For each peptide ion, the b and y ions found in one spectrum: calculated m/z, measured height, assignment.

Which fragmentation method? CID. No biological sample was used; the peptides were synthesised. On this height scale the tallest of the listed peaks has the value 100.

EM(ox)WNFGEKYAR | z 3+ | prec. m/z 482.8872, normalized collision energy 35
(175.119, 1%) y1
(205.113, 1%) y3++
(246.156, 2%) y2
(269.161, 3%) y4++
(277.085, 1%) b2
(333.682, 1%) y5++
(362.193, 21%) y6++
(409.219, 3%) y3
(435.727, 31%) y7++
(463.165, 1%) b3
(492.749, 35%) y8++
(537.314, 1%) y4
(577.208, 10%) b4
(585.788, 100%) y9++
(601.253, 1%) b9++
(659.306, 3%) y10++
(666.357, 1%) y5
(723.378, 1%) y6
(724.276, 1%) b5
(781.297, 1%) b6
(870.447, 1%) y7
(910.340, 1%) b7

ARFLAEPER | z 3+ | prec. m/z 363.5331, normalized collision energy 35
(114.576, 1%) b2++
(152.584, 1%) y2++
(175.119, 5%) y1
(188.111, 1%) b3++
(201.111, 61%) y3++
(228.146, 3%) b2
(244.653, 6%) b4++
(265.632, 3%) y4++
(280.171, 35%) b5++
(301.151, 4%) y5++
(304.162, 4%) y2
(357.693, 1%) y6++
(375.214, 5%) b3
(393.219, 2%) b7++
(401.214, 100%) y3
(431.227, 27%) y7++
(457.740, 6%) b8++
(488.298, 14%) b4
(509.277, 1%) y8++
(530.257, 16%) y4
(559.335, 16%) b5
(601.294, 2%) y5
(688.378, 19%) b6
(714.378, 3%) y6
(861.446, 1%) y7

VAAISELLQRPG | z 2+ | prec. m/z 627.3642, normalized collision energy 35
(242.150, 2%) b3
(329.193, 16%) y3
(342.214, 1%) y6++
(355.234, 3%) b4
(406.735, 1%) y7++
(442.266, 1%) b5
(450.251, 1%) y8++
(457.252, 13%) y4
(506.793, 1%) y9++
(541.322, 100%) b10++
(570.336, 10%) y5
(571.309, 6%) b6
(577.830, 1%) y11++
(589.848, 2%) b11++
(683.420, 4%) y6
(684.393, 10%) b7
(797.477, 12%) b8
(812.462, 3%) y7
(899.495, 9%) y8
(925.535, 16%) b9
(1012.579, 1%) y9
(1081.636, 59%) b10
(1083.616, 3%) y10
(1154.653, 1%) y11
(1178.689, 1%) b11

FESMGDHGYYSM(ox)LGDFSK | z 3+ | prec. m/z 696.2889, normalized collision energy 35
(234.145, 1%) y2
(277.118, 8%) b2
(277.134, 8%) y5++
(364.150, 2%) b3
(381.213, 2%) y3
(407.194, 1%) y7++
(431.163, 1%) b8++
(450.710, 2%) y8++
(495.191, 1%) b4
(496.240, 1%) y4
(512.695, 1%) b9++
(532.242, 3%) y9++
(552.212, 1%) b5
(553.262, 11%) y5
(594.227, 2%) b10++
(637.743, 1%) b11++
(642.284, 1%) y11++
(666.346, 7%) y6
(667.239, 3%) b6
(710.814, 1%) y12++
(711.260, 3%) b12++
(767.802, 5%) b13++
(796.313, 1%) b14++
(796.838, 10%) y14++
(804.298, 1%) b7
(813.381, 3%) y7
(853.827, 2%) b15++
(861.320, 1%) b8
(862.358, 8%) y15++
(900.413, 5%) y8
(905.874, 100%) y16++
(927.361, 1%) b16++
(970.396, 7%) y17++
(970.877, 7%) b17++
(1024.383, 2%) b9
(1063.476, 3%) y9
(1187.446, 2%) b10
(1226.540, 1%) y10
(1274.478, 1%) b11
(1283.561, 1%) y11
(1420.620, 1%) y12
(1421.514, 1%) b12
(1940.747, 1%) b17

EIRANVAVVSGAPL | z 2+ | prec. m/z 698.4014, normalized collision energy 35
(229.155, 41%) y2
(243.134, 1%) b2
(300.192, 2%) y3
(357.213, 2%) y4
(399.235, 1%) b3
(427.248, 1%) b8++
(444.245, 11%) y5
(470.272, 1%) b4
(476.782, 2%) b9++
(520.298, 2%) b10++
(543.314, 15%) y6
(548.809, 6%) b11++
(577.338, 1%) y12++
(584.315, 32%) b5
(584.328, 32%) b12++
(632.854, 7%) b13++
(642.382, 3%) y7
(683.383, 4%) b6
(713.419, 2%) y8
(754.421, 3%) b7
(812.488, 1%) y9
(853.489, 22%) b8
(926.531, 1%) y10
(952.557, 27%) b9
(997.568, 1%) y11
(1039.589, 6%) b10
(1096.611, 3%) b11
(1153.669, 1%) y12
(1167.648, 100%) b12
(1264.701, 1%) b13
(1266.753, 1%) y13

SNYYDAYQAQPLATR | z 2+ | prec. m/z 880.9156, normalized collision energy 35
(276.167, 5%) y2
(347.204, 5%) y3
(365.146, 5%) b3
(460.288, 2%) y4
(524.283, 1%) y9++
(528.209, 2%) b4
(557.341, 100%) y5
(559.801, 1%) y10++
(617.315, 1%) y11++
(643.236, 3%) b5
(685.399, 33%) y6
(698.846, 2%) y12++
(714.273, 7%) b6
(756.436, 29%) y7
(780.378, 7%) y13++
(837.400, 1%) y14++
(884.495, 1%) y8
(1005.395, 11%) b8
(1047.558, 19%) y9
(1076.432, 18%) b9
(1118.595, 9%) y10
(1204.491, 47%) b10
(1233.622, 12%) y11
(1301.543, 1%) b11
(1396.686, 7%) y12
(1414.627, 6%) b12
(1485.664, 8%) b13
(1559.749, 1%) y13
(1586.712, 2%) b14

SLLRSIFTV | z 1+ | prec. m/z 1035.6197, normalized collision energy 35
(314.207, 5%) b3
(366.202, 12%) y3
(470.309, 69%) b4
(479.286, 3%) y4
(557.341, 34%) b5
(566.318, 2%) y5
(670.425, 20%) b6
(722.420, 17%) y6
(817.493, 51%) b7
(835.504, 32%) y7
(918.541, 100%) b8
(948.588, 7%) y8

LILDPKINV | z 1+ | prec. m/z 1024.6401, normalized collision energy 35
(340.259, 1%) b3
(345.213, 1%) y3
(455.286, 2%) b4
(473.308, 3%) y4
(552.339, 6%) b5
(570.361, 100%) y5
(680.434, 12%) b6
(685.388, 5%) y6
(793.518, 58%) b7
(798.472, 5%) y7
(907.561, 20%) b8
(911.556, 1%) y8

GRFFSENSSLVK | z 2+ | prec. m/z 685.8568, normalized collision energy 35
(214.130, 4%) b2
(246.181, 17%) y2
(324.190, 1%) y6++
(359.265, 9%) y3
(361.198, 3%) b3
(362.674, 1%) b6++
(419.696, 1%) b7++
(432.227, 1%) y8++
(446.297, 7%) y4
(463.212, 3%) b8++
(506.728, 4%) b9++
(508.267, 8%) b4
(533.329, 8%) y5
(563.270, 8%) b10++
(579.295, 2%) y10++
(595.299, 8%) b5
(612.804, 6%) b11++
(647.372, 19%) y6
(657.346, 2%) y11++
(724.341, 27%) b6
(776.415, 4%) y7
(838.384, 10%) b7
(863.447, 17%) y8
(925.416, 14%) b8
(1010.515, 7%) y9
(1012.448, 35%) b9
(1125.532, 100%) b10
(1157.584, 16%) y10
(1224.601, 98%) b11

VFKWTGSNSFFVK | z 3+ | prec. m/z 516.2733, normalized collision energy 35
(147.113, 1%) y1
(188.123, 1%) b3++
(197.128, 1%) y3++
(246.181, 2%) y2
(247.144, 12%) b2
(270.663, 3%) y4++
(281.163, 1%) b4++
(314.179, 2%) y5++
(331.687, 3%) b5++
(360.197, 3%) b6++
(371.200, 4%) y6++
(375.239, 1%) b3
(393.250, 4%) y3
(414.716, 4%) y7++
(443.227, 4%) y8++
(460.735, 4%) b8++
(493.751, 5%) y9++
(540.318, 8%) y4
(561.318, 2%) b4
(577.785, 2%) b10++
(586.790, 3%) y10++
(627.350, 11%) y5
(650.838, 100%) y11++
(651.319, 100%) b11++
(662.366, 3%) b5
(700.854, 2%) b12++
(719.388, 4%) b6
(724.372, 57%) y12++
(741.393, 9%) y6
(806.420, 3%) b7
(828.425, 3%) y7
(885.446, 4%) y8
(920.462, 1%) b8
(986.494, 1%) y9
(1007.495, 1%) b9
(1154.563, 1%) b10
(1172.573, 2%) y10

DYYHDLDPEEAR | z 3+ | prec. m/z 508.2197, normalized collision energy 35
(175.119, 3%) y1
(188.103, 1%) y3++
(246.156, 7%) y2
(279.098, 5%) b2
(290.114, 1%) b4++
(301.151, 100%) y5++
(347.627, 1%) b5++
(358.664, 8%) y6++
(375.199, 12%) y3
(404.169, 4%) b6++
(415.206, 4%) y7++
(442.161, 4%) b3
(461.682, 37%) b7++
(472.720, 3%) y8++
(504.241, 1%) y4
(541.249, 2%) y9++
(574.730, 5%) b9++
(579.220, 1%) b4
(601.294, 39%) y5
(622.781, 24%) y10++
(639.251, 2%) b10++
(674.770, 3%) b11++
(694.247, 1%) b5
(704.312, 1%) y11++
(716.321, 4%) y6
(807.331, 5%) b6
(829.405, 1%) y7
(922.358, 35%) b7
(944.432, 1%) y8
(1019.411, 1%) b8
(1148.453, 1%) b9

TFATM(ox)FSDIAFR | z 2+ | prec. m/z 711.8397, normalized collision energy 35
(249.123, 23%) b2
(320.160, 14%) b3
(322.187, 29%) y2
(393.224, 66%) y3
(421.208, 10%) b4
(428.222, 1%) y7++
(501.739, 19%) y8++
(506.309, 74%) y4
(552.263, 34%) y9++
(568.244, 16%) b5
(587.782, 84%) y10++
(621.336, 31%) y5
(661.316, 17%) y11++
(708.367, 1%) y6
(715.312, 1%) b6
(802.344, 5%) b7
(855.436, 100%) y7
(917.371, 19%) b8
(1002.471, 54%) y8
(1030.455, 29%) b9
(1101.492, 17%) b10
(1103.519, 65%) y9
(1174.556, 83%) y10
(1248.561, 12%) b11
(1321.625, 1%) y11

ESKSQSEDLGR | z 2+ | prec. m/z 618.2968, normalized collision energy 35
(175.119, 1%) y1
(217.082, 3%) b2
(232.140, 5%) y2
(295.151, 2%) y5++
(324.153, 1%) b6++
(345.177, 69%) b3
(345.224, 69%) y3
(432.209, 12%) b4
(446.188, 2%) b8++
(446.212, 2%) y8++
(460.251, 16%) y4
(510.259, 51%) y9++
(531.241, 9%) b10++
(553.775, 100%) y10++
(560.267, 17%) b5
(589.294, 18%) y5
(647.299, 1%) b6
(676.326, 37%) y6
(776.342, 12%) b7
(804.385, 14%) y7
(891.369, 86%) b8
(891.417, 86%) y8
(1004.453, 2%) b9
(1019.512, 7%) y9
(1061.475, 13%) b10
(1106.544, 3%) y10